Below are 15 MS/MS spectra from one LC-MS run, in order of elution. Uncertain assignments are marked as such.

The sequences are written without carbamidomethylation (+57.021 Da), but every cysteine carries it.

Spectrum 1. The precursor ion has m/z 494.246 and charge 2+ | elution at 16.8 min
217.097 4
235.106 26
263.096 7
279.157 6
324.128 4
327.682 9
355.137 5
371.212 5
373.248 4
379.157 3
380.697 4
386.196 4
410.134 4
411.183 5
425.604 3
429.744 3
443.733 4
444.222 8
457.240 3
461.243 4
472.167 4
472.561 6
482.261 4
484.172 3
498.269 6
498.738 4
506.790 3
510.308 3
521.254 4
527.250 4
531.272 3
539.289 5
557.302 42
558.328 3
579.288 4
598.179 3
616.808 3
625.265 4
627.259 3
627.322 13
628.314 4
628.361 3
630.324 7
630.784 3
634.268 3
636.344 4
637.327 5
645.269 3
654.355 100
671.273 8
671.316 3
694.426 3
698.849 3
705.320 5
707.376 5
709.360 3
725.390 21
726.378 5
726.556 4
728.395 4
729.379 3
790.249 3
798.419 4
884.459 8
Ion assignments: [(235.106, "a2"), (279.157, "y5^2"), (327.682, "y6^2"), (386.196, "y3-17"), (557.302, "y5"), (637.327, "y6-17"), (654.355, "y6"), (725.390, "y7")]
ID: DFAPPGQQK, probability 90%
Formula: C44H66N12O14
Matched intensity: 47%
Backbone bonds with an ion: 3 of 8
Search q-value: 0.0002
From protein: Voltage-gated monoatomic cation channel TMEM109 (TMEM109, Q9BVC6)
Residues the ladder does not order: D1-F2, P5-K9

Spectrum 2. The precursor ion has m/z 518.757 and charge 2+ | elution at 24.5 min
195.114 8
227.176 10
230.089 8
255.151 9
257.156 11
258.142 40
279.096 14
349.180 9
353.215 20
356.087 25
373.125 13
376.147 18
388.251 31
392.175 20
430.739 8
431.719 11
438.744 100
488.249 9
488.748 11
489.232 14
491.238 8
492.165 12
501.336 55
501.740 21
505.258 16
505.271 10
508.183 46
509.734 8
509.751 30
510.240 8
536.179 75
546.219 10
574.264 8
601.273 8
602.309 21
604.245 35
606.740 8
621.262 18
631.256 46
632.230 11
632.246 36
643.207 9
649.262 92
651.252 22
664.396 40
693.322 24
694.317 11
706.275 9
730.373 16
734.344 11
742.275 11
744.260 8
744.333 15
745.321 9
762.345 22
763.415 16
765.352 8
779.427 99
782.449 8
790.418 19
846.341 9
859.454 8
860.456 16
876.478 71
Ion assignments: [(227.176, "internal II"), (258.142, "y2-17"), (279.096, "internal DY"), (376.147, "internal PDY"), (388.251, "y3"), (438.744, "y7^2"), (489.232, "internal PDYI"), (501.336, "y4"), (508.183, "a4"), (509.751, "prec-18^2"), (510.240, "prec-17^2"), (536.179, "b4"), (631.256, "b5-18"), (649.262, "b5"), (664.396, "y5"), (730.373, "internal PDYIIQ"), (744.333, "b6-18"), (762.345, "b6"), (779.427, "y6"), (859.454, "y7-17"), (876.478, "y7")]
ID: CPDYIIQK, probability 99%
Formula: C46H73N11O14S
Matched intensity: 59%
Backbone bonds with an ion: 6 of 7
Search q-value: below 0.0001
From protein: Receptor-type tyrosine-protein phosphatase C (PTPRC, P08575)
Residues the ladder does not order: Q7-K8

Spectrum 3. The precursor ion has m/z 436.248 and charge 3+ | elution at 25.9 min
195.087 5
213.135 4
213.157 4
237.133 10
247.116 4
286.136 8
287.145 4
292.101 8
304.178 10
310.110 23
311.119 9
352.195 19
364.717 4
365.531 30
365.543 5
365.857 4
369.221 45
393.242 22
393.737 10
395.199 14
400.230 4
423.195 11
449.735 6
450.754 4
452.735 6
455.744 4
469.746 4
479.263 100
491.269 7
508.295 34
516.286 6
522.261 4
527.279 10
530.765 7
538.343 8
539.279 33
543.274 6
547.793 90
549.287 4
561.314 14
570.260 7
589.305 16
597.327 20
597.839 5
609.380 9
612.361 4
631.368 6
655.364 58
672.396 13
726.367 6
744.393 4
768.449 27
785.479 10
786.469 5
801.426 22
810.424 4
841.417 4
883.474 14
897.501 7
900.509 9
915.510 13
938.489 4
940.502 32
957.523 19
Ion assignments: [(195.087, "internal HG"), (213.157, "b2"), (237.133, "internal VH"), (286.136, "internal GDI"), (304.178, "internal FR"), (310.110, "internal HGD"), (352.195, "y3-17"), (365.531, "y9^3"), (369.221, "y3"), (393.242, "y6^2"), (423.195, "internal HGDI"), (450.754, "y7^2"), (479.263, "y8^2"), (508.295, "y4-17"), (522.261, "b5"), (539.279, "y9-17^2"), (547.793, "y9^2"), (597.327, "y10^2"), (655.364, "y5-17"), (672.396, "y5"), (768.449, "y6-17"), (785.479, "y6"), (883.474, "y7-17"), (900.509, "y7"), (940.502, "y8-17"), (957.523, "y8")]
ID: LVHGDIFRPPR, probability 99%
Formula: C60H95N19O14
Matched intensity: 71%
Backbone bonds with an ion: 7 of 10
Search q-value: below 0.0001
From protein: Transmembrane 9 superfamily member 2 (TM9SF2, Q99805)
Residues the ladder does not order: F7-R8, P9-R11

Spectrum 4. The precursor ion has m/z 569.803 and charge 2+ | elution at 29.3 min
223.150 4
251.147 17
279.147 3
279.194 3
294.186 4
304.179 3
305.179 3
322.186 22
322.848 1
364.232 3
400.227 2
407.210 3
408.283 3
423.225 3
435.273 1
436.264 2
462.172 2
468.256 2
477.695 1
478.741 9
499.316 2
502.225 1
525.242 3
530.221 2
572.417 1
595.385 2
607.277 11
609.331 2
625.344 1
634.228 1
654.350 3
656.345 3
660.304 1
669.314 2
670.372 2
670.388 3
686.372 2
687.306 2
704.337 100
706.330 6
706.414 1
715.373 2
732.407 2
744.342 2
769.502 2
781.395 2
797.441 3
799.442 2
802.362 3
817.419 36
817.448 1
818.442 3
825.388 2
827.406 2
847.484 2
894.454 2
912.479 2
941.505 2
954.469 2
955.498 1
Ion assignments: [(251.147, "internal IH"), (304.179, "b3-18"), (322.186, "b3"), (364.232, "internal IHL"), (407.210, "y3"), (435.273, "b4"), (530.221, "internal PAETM"), (607.277, "y5"), (687.306, "y6-17"), (704.337, "y6"), (732.407, "b7"), (817.419, "y7"), (954.469, "y8")]
ID: AIHLPAETMR, probability 99%
Formula: C49H83N15O14S
Matched intensity: 65%
Backbone bonds with an ion: 5 of 9
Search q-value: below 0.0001
From protein: Ubiquitin carboxyl-terminal hydrolase 47 (USP47, Q96K76)
Residues the ladder does not order: A1-I2, A6-E7, T8-R10

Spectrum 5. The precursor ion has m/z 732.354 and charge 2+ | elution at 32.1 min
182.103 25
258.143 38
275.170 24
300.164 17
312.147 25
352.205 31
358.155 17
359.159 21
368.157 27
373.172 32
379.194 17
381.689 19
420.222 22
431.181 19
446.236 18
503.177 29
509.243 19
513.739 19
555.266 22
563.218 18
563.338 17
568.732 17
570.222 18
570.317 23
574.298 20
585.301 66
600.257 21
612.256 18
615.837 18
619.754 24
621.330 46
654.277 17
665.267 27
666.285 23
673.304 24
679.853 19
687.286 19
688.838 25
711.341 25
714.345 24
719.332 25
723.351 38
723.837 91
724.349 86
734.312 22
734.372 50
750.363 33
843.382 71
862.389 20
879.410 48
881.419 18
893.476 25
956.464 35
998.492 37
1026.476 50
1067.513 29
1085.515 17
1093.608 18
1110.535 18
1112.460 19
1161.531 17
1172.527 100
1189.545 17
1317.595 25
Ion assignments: [(258.143, "y2-17"), (275.170, "y2"), (379.194, "b3"), (420.222, "y3-18"), (513.739, "b8^2"), (585.301, "y4"), (621.330, "b5"), (714.345, "y5"), (723.351, "prec-18^2"), (723.837, "prec-17^2"), (750.363, "b6"), (843.382, "y6"), (862.389, "b7-17"), (879.410, "b7"), (956.464, "y7"), (1026.476, "b8"), (1067.513, "y8-18"), (1085.515, "y8"), (1172.527, "y9"), (1189.545, "b9"), (1317.595, "b10")]
ID: KYSEIEEFYQK, probability 99%
Formula: C68H98N14O22
Matched intensity: 45%
Backbone bonds with an ion: 9 of 10
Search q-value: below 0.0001
From protein: HCLS1-binding protein 3 (HS1BP3, Q53T59)
Residues the ladder does not order: K1-Y2

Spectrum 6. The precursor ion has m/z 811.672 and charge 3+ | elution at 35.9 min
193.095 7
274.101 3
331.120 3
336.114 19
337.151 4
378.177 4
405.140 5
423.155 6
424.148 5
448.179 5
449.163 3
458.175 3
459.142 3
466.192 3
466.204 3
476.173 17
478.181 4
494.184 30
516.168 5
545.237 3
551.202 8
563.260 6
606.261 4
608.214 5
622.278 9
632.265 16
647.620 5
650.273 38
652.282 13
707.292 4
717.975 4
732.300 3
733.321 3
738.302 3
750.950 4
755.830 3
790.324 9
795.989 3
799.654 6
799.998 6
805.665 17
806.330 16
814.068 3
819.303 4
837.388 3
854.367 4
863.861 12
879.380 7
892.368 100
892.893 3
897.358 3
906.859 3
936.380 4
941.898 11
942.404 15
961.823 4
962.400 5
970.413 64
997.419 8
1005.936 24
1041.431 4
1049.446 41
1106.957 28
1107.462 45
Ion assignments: [(193.095, "a2"), (274.101, "internal DSA"), (336.114, "b3"), (378.177, "y3"), (405.140, "b4-18"), (423.155, "b4"), (466.192, "a5"), (476.173, "b5-18"), (494.184, "b5"), (545.237, "internal DKDW"), (551.202, "b6"), (563.260, "y5"), (622.278, "a7"), (632.265, "b7-18"), (650.273, "b7"), (707.292, "b8"), (790.324, "y14^2"), (805.665, "prec-18^3"), (854.367, "b9"), (863.861, "y15^2"), (892.368, "y16^2"), (941.898, "y17^2"), (942.404, "y17^2 isotope"), (962.400, "b19-18^2"), (970.413, "y18^2"), (997.419, "y19-17^2"), (1005.936, "y19^2"), (1049.446, "y20^2"), (1106.957, "y21^2"), (1107.462, "y21^2 isotope")]
ID: GYDSAGVGFDGGNDKDWEANACK, probability 90%
Formula: C102H145N29O39S
Matched intensity: 78%
Backbone bonds with an ion: 10 of 22
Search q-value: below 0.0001
From protein: Glutamine--fructose-6-phosphate aminotransferase [isomerizing] 1 (GFPT1, Q06210)
Residues the ladder does not order: G1-Y2, D10-E18, A19-N20, A21-K23

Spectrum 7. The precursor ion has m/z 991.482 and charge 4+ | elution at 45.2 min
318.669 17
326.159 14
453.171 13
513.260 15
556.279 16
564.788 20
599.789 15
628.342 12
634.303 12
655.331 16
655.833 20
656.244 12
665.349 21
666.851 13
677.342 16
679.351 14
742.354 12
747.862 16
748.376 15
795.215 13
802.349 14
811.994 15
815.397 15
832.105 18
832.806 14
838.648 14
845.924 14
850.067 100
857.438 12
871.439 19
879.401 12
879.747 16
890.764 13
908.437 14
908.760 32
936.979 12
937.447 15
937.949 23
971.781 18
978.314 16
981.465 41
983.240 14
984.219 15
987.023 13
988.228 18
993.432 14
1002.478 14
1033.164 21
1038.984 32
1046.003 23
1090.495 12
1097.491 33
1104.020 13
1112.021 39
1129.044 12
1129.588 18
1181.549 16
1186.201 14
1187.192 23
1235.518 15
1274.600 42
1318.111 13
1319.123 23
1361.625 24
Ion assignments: [(556.279, "b11-17^2"), (564.788, "b11^2"), (655.833, "b13-18^2"), (748.376, "b15-17^2"), (850.067, "y22^3"), (937.447, "y16^2"), (937.949, "y16^2 isotope"), (1112.021, "y19^2"), (1129.044, "b22-17^2"), (1274.600, "y22^2"), (1318.111, "y23^2"), (1361.625, "y24^2")]
ID: RPPSQSLTSSSLSSPDIFDSPSPEEDKEEHISLAHR, probability 60%; else another sequence or form, probability 40%

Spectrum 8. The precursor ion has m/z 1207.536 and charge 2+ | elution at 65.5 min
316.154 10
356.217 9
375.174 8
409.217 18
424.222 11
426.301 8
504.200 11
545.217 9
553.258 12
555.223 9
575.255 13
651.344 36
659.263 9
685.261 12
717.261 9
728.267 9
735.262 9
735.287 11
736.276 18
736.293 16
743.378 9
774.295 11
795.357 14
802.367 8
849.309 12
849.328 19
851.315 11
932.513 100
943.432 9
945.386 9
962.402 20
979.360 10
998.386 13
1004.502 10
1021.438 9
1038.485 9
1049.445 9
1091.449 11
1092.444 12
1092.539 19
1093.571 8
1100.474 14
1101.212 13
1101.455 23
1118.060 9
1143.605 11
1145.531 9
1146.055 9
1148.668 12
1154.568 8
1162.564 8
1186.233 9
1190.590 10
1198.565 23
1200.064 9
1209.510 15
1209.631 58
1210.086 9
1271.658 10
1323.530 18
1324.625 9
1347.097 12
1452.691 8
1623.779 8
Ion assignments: [(356.217, "internal LLE"), (375.174, "b3"), (409.217, "y3"), (651.344, "y5"), (717.261, "b6-18"), (735.287, "b6"), (774.295, "b7-18"), (849.328, "b8"), (932.513, "y8"), (962.402, "b9"), (1091.449, "b10"), (1092.444, "b10 isotope"), (1092.539, "y9"), (1100.474, "y19^2")]
ID: TLCECAGGLECACPALLEYAR, probability 99%
Formula: C99H160N28O34S4
Matched intensity: 33%
Backbone bonds with an ion: 10 of 20
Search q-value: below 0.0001
From protein: von Willebrand factor (VWF, P04275)
Residues the ladder does not order: T1-L2, E4-A6, C11-A12, P14-L16, L17-E18, Y19-R21

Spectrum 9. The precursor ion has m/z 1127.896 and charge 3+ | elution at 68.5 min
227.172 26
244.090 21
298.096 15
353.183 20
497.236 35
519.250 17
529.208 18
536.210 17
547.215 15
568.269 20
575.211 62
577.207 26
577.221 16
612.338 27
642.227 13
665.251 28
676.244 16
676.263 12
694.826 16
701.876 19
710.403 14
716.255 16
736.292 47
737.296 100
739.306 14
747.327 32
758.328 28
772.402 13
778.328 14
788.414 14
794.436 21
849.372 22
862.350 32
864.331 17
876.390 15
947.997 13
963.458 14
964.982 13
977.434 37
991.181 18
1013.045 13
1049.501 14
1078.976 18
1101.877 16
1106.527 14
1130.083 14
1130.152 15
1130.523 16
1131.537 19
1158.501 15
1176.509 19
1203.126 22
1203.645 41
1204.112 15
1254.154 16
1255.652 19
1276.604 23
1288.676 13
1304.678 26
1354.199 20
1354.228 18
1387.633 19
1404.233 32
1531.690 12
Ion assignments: [(547.215, "a5"), (575.211, "b5"), (676.263, "b6"), (876.390, "b8"), (977.434, "b9"), (1203.126, "y23^2"), (1288.676, "y11"), (1404.233, "y27^2")]
ID: CEEGVTVTTPSLSGAGSYLALPALTNTHHELR, probability 60%; else another sequence or form, probability 40%

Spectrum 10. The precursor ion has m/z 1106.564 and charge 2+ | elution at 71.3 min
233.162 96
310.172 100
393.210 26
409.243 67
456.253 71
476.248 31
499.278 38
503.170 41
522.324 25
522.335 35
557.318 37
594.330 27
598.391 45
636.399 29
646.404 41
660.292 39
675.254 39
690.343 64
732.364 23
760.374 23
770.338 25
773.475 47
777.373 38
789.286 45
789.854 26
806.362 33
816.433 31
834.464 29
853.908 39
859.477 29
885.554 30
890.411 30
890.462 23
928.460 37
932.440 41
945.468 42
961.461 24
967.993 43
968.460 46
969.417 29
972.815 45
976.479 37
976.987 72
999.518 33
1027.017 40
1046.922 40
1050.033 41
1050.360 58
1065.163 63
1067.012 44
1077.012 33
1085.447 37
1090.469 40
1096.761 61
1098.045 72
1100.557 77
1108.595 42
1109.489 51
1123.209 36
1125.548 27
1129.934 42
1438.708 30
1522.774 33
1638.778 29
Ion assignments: [(233.162, "a2"), (310.172, "y2"), (409.243, "y3"), (456.253, "b4-18"), (522.324, "y4"), (690.343, "b6"), (885.554, "y7"), (976.479, "y16^2"), (976.987, "y16^2 isotope"), (1050.033, "y17^2"), (1098.045, "prec-17^2"), (1522.774, "y12")]
ID: IFVNTDDTYEELHLIVYK, probability 90%
Formula: C103H154N22O32
Matched intensity: 27%
Backbone bonds with an ion: 7 of 17
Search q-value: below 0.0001
From protein: Vacuolar fusion protein CCZ1 homolog (CCZ1, P86791)
Residues the ladder does not order: V3-D6, D7-E11, L12-L14, Y17-K18

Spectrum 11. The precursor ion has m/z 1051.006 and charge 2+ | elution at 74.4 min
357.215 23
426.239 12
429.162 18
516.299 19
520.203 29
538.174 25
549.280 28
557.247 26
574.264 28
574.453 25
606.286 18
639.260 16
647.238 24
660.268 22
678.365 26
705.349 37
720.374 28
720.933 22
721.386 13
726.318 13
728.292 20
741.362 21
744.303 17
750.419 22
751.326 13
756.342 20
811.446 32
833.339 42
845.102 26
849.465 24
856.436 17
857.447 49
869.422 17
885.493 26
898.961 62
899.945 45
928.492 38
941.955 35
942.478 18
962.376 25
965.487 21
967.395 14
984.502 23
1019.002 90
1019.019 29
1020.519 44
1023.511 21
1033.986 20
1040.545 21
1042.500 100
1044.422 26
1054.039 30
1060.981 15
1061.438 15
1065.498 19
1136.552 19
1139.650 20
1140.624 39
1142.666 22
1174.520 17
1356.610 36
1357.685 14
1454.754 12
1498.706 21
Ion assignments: [(429.162, "internal SPED"), (549.280, "y4"), (647.238, "b6"), (678.365, "y12^2"), (728.292, "b7-18"), (833.339, "b8"), (856.436, "y7"), (941.955, "y17^2"), (962.376, "b9"), (1019.002, "prec-64^2"), (1042.500, "prec-17^2"), (1061.438, "b10"), (1139.650, "y10"), (1174.520, "b11"), (1454.754, "y13")]
ID: M(ox)ASPEDVSEVLAHIGTCLR, probability 99%
Formula: C87H145N25O31S2
Matched intensity: 29%
Backbone bonds with an ion: 9 of 18
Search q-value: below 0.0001
From protein: F-actin-uncapping protein LRRC16A (CARMIL1, Q5VZK9)
Residues the ladder does not order: M1-A2, S3-D6, H13-G15, T16-R19

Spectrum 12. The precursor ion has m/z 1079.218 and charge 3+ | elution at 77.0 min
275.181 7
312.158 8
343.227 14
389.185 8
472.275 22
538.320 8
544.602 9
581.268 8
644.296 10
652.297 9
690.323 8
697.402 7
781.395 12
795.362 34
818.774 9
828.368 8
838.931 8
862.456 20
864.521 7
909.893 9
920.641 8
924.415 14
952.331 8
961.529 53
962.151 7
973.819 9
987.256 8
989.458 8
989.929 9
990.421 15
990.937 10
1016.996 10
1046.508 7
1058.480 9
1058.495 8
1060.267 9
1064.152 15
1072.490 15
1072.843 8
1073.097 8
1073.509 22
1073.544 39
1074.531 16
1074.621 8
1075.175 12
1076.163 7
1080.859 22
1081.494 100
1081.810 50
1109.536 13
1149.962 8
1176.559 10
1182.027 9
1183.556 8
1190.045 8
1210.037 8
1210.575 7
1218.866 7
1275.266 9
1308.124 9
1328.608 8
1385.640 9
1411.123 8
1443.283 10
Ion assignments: [(1016.996, "b17^2"), (1073.544, "prec-17^3"), (1109.536, "b19^2"), (1210.575, "b21^2")]
ID: EIHLQIGQVHEEFINNMANTTVESLIQK, probability 50%; else STLVAGSVVM(ox)AFEEVCPDRIDLIHKNYR, probability 10%; else another sequence or form, probability 40%

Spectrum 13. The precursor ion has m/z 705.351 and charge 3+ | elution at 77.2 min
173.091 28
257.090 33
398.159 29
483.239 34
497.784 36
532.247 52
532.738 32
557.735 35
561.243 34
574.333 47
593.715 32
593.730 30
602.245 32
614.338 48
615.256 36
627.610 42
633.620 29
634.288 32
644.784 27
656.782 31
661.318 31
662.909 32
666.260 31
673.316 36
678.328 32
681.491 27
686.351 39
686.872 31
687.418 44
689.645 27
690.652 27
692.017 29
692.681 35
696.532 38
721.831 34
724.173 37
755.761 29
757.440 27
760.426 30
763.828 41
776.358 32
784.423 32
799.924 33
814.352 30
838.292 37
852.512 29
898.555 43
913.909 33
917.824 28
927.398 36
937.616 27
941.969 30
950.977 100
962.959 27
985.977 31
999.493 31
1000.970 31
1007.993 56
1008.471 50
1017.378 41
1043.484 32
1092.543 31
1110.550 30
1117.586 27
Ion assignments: [(574.333, "y4"), (687.418, "y5"), (941.969, "y15-18^2"), (950.977, "y15^2"), (999.493, "y16-17^2"), (1007.993, "y16^2")]
ID: VNEDTQFHDDILLWLQK, probability 90%
Formula: C96H144N24O30
Matched intensity: 14%
Backbone bonds with an ion: 4 of 16
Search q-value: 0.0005
From protein: Ectopic P granules protein 5 homolog (EPG5, Q9HCE0)
Residues the ladder does not order: E3-L12, W14-K17

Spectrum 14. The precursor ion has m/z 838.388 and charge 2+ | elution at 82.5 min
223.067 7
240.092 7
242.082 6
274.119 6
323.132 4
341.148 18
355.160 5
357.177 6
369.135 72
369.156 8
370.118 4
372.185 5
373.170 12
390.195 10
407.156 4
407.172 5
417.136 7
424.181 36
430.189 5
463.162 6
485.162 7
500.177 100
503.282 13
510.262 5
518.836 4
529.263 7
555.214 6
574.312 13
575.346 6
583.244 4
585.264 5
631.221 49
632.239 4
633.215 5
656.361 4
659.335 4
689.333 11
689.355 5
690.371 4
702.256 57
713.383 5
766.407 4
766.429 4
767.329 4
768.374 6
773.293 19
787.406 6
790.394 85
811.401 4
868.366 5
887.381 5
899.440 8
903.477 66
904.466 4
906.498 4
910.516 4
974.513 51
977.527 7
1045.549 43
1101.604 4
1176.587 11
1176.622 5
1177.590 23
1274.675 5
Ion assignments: [(223.067, "b2-17"), (274.119, "internal MAA"), (341.148, "a3"), (357.177, "internal IQD"), (369.135, "b3"), (372.185, "y3-18"), (373.170, "y3-17"), (390.195, "y3"), (500.177, "b4"), (503.282, "y4"), (574.312, "y5"), (631.221, "b5"), (689.355, "y6"), (702.256, "b6"), (773.293, "b7"), (790.394, "y7"), (868.366, "b8-18"), (903.477, "y8"), (974.513, "y9"), (1045.549, "y10"), (1176.587, "y11")]
ID: (pyro)-QQEMMAALTDAIQDK, probability 99%
Formula: C69H114N18O26S2
Matched intensity: 70%
Backbone bonds with an ion: 10 of 14
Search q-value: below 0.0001
From protein: Stalled ribosome sensor GCN1 (GCN1, Q92616)
Residues the ladder does not order: Q1-E3, Q13-K15

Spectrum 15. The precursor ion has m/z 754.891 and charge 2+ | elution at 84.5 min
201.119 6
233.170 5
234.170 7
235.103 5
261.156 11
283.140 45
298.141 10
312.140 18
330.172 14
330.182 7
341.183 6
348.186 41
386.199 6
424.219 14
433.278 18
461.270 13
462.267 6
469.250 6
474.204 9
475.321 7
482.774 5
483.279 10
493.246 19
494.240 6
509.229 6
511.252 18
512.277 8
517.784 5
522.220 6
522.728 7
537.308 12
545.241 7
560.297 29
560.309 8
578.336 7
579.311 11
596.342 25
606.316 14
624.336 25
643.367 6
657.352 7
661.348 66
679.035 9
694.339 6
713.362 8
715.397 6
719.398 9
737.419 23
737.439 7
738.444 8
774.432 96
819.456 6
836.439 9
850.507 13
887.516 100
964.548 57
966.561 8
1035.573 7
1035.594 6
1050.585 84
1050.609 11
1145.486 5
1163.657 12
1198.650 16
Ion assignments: [(474.204, "b4"), (482.774, "y8^2"), (545.241, "b5"), (964.548, "y8"), (1035.573, "y9"), (1163.657, "y10")]
ID: QCGKAFRSASQLR, probability 90%
Formula: C62H105N23O19S
Matched intensity: 9%
Backbone bonds with an ion: 3 of 12
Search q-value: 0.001
From protein: Zinc finger protein 700 (ZNF700, Q9H0M5)
Residues the ladder does not order: Q1-G3, F6-R13

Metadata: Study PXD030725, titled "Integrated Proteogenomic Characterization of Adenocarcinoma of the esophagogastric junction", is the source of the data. The sample derives from Homo sapiens. Tissue ground under liquid nitrogen, lysed, TCA precipitated, trypsin digested; phosphopeptides enriched by IMAC; nanoElute reversed-phase gradient, timsTOF Pro in PASEF mode. The protease used was trypsin.